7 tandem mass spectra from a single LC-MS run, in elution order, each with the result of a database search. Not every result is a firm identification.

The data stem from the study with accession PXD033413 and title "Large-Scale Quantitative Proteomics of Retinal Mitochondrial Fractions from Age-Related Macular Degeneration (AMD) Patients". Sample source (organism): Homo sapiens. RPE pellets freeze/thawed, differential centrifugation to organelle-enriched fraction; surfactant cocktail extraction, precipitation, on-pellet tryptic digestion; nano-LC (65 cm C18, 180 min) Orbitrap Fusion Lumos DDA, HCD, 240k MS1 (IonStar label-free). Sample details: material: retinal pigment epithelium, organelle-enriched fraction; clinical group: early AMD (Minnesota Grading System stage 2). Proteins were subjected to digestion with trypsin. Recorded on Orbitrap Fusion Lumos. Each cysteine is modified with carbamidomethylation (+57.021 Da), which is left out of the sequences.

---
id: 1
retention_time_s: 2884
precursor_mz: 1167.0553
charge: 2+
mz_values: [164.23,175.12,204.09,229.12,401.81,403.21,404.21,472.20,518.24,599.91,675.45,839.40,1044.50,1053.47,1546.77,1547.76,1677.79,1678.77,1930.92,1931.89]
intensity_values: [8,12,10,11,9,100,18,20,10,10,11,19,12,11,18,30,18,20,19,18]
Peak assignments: 175.12 is y(1), 403.21 is y(3), 518.24 is y(4), 1546.77 is y(14), 1677.79 is y(15), 839.40 is y(15)^2+, 229.12 is b(2), 472.20 is b(4), 1930.92 is b(18), 1044.50 is y(19)-NH3^2+
Ranking:
#1 VEQDLAMGTDAEGEKIKDPMR - 0.90
Error: -3.4 ppm
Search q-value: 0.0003
Stretches of unproven order: V1-E2, Q3-D4, L5-A6, G8-K17, P19-M20

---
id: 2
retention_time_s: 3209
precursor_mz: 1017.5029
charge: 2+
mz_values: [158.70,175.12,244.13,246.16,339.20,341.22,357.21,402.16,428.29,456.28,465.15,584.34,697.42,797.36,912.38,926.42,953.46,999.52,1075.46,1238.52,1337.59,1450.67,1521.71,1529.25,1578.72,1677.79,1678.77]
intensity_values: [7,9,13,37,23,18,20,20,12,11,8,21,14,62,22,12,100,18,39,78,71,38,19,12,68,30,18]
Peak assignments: 175.12 is y(1), 246.16 is y(2), 797.36 is y(7), 1075.46 is y(9), 1238.52 is y(10), 1337.59 is y(11), 1450.67 is y(12), 1521.71 is y(13), 1578.72 is y(14), 1677.79 is y(15), 244.13 is b(2), 357.21 is b(3), 456.28 is b(4), 584.34 is b(6), 697.42 is b(7), 339.20 is b(3)-H2O, 428.29 is a(4), 341.22 is internal LVGA
Ranking:
#1 DKLVGAIVYYDGQHNDAR - 0.99
Error: -2.7 ppm
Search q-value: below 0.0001
Stretches of unproven order: D1-K2, Y10-D11, G12-D16

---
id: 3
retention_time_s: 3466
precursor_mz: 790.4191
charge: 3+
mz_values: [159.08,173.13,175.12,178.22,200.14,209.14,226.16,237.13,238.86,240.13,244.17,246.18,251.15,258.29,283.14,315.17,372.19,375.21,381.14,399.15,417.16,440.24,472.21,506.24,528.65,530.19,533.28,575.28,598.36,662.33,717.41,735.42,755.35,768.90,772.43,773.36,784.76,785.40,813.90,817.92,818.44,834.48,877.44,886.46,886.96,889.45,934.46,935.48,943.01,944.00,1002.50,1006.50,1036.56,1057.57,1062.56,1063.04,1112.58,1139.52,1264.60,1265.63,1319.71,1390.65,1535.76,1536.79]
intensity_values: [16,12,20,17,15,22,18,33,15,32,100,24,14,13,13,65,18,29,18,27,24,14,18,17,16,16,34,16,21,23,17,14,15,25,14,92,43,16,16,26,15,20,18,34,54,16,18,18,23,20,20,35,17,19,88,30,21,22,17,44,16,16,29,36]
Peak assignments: 246.18 is y(2), 1062.56 is y(9), 1319.71 is y(12), 1535.76 is y(14), 817.92 is y(15)^2+, 886.46 is y(16)^2+, 943.01 is y(17)^2+, 372.19 is b(3), 598.36 is b(5), 735.42 is b(6), 834.48 is b(7), 877.44 is y(16)-H2O^2+, 240.13 is b(2)-H2O, 717.41 is b(6)-H2O, 784.76 is p-NH3^3+, 315.17 is internal TGVG, 886.96 is y(16)^2+ iso1
Ranking:
#1 EKNLLHVTDTGVGMTREELVK - 0.90
Error: -2.8 ppm
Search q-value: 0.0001
Stretches of unproven order: E1-N3, T8-D9, T10-V12, G13-L19, V20-K21

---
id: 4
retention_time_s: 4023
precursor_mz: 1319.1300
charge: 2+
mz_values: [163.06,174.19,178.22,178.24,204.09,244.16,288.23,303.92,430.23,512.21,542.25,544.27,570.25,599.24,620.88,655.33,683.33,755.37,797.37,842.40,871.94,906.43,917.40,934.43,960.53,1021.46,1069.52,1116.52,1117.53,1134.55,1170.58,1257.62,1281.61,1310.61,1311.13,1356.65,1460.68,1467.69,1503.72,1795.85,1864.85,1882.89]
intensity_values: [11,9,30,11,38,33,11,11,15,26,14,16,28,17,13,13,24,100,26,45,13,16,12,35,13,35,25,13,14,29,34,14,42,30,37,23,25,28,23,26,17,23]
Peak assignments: 244.16 is y(2), 430.23 is y(4), 544.27 is y(6), 755.37 is y(8), 842.40 is y(9), 1069.52 is y(11), 1170.58 is y(12), 1356.65 is y(13), 1503.72 is y(14), 570.25 is b(6), 683.33 is b(7), 797.37 is b(8), 934.43 is b(9), 1021.46 is b(10), 1134.55 is b(11), 1281.61 is b(12), 1467.69 is b(13), 1795.85 is b(16), 1882.89 is b(17), 917.40 is b(9)-NH3, 1116.52 is b(11)-H2O, 1117.53 is b(11)-NH3, 655.33 is a(7), 906.43 is a(9), 1310.61 is p-NH3^2+, 512.21 is internal PNGGGE
Ranking:
#1 FNGGGHINHSIFWTNLSPNGGGEPK - 0.99
Error: -2.5 ppm
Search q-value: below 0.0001
Stretches of unproven order: F1-H6, N15-L16, P18-N19, G22-E23, P24-K25

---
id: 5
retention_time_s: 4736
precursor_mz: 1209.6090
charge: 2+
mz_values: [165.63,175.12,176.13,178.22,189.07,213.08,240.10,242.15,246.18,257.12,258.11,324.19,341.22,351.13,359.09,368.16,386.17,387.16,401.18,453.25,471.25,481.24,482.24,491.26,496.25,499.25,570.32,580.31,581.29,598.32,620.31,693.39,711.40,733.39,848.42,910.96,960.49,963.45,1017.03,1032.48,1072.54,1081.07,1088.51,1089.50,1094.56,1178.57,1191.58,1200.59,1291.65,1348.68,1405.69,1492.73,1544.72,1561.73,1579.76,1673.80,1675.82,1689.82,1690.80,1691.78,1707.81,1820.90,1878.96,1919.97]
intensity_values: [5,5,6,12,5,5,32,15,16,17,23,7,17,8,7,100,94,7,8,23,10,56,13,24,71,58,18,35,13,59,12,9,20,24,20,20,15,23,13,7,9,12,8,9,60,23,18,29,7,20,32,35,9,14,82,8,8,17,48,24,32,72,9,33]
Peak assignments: 246.18 is y(2), 491.26 is y(4), 620.31 is y(5), 733.39 is y(6), 848.42 is y(7), 963.45 is y(8), 1178.57 is y(10), 1291.65 is y(11), 1348.68 is y(12), 1405.69 is y(13), 1492.73 is y(14), 1579.76 is y(15), 1707.81 is y(16), 1820.90 is y(17), 910.96 is y(17)^2+, 1919.97 is y(18), 960.49 is y(18)^2+, 1017.03 is y(19)^2+, 1081.07 is y(20)^2+, 258.11 is b(2), 386.17 is b(3), 499.25 is b(4), 598.32 is b(5), 711.40 is b(6), 1689.82 is y(16)-H2O, 1690.80 is y(16)-NH3, 1072.54 is y(20)-NH3^2+, 240.10 is b(2)-H2O, 368.16 is b(3)-H2O, 481.24 is b(4)-H2O, 580.31 is b(5)-H2O, 581.29 is b(5)-NH3, 693.39 is b(6)-H2O, 471.25 is a(4), 570.32 is a(5), 242.15 is internal QI, 257.12 is internal QQ, 341.22 is internal QIV
Ranking:
#1 EQQIVIQSSGGLSKDDIENMVK - 0.99
Error: -3.0 ppm
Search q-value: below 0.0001
Stretches of unproven order: E1-Q2, S13-K14, N19-M20, V21-K22

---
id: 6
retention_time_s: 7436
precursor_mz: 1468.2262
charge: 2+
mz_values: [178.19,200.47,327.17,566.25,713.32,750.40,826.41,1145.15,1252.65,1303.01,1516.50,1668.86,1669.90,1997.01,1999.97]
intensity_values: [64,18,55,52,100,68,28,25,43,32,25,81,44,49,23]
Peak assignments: 750.40 is y(6), 1252.65 is y(11), 1668.86 is y(15), 566.25 is b(5), 713.32 is b(6), 826.41 is b(7), 327.17 is internal QPT
Ranking:
#1 (pyro)-QQPTQFINPETPGYVGFANLPNQVHR - 0.60
#2 anything else - 0.40

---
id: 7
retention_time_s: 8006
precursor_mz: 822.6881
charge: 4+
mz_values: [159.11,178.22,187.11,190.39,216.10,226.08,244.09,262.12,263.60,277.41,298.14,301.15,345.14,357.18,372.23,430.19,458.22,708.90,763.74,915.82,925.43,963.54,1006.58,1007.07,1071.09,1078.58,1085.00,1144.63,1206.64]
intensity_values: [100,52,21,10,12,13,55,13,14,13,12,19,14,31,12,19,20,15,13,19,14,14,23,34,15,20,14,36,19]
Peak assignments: 963.54 is y(8), 1078.58 is y(9), 708.90 is y(12)^2+, 1006.58 is y(18)^2+, 1071.09 is y(19)^2+, 1144.63 is y(20)^2+, 915.82 is y(24)^3+, 187.11 is b(2), 301.15 is b(3), 430.19 is b(4), 159.11 is a(2), 216.10 is internal NE-CO, 244.09 is internal NE, 298.14 is internal AEP, 357.18 is internal NEL, 458.22 is internal NELT, 1007.07 is y(18)^2+ iso1
Ranking:
#1 SVNELTDQIFEGPLKAEPLKDEAYVQILK - 0.90
Error: -3.2 ppm
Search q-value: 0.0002
Stretches of unproven order: S1-V2, T6-I9, G12-E17, P18-K20, E22-K29